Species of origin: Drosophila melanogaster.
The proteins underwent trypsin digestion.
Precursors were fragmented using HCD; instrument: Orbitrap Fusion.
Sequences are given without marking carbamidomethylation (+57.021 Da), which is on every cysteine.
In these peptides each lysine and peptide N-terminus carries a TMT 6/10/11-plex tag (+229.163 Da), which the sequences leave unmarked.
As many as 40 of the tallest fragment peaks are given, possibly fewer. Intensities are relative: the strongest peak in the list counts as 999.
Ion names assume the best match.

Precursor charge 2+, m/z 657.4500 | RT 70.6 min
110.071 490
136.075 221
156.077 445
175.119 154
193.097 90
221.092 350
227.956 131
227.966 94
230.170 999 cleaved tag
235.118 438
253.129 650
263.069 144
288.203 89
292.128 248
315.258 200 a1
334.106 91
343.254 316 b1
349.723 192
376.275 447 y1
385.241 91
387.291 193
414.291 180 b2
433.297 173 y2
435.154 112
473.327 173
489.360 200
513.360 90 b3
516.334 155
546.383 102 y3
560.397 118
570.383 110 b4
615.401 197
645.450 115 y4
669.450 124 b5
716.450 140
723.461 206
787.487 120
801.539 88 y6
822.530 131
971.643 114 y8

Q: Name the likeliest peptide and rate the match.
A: IAVGVVIGK
Reliability: 99%

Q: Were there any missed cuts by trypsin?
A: There are none.

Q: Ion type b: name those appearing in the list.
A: b1, b2, b3, b4 and b5.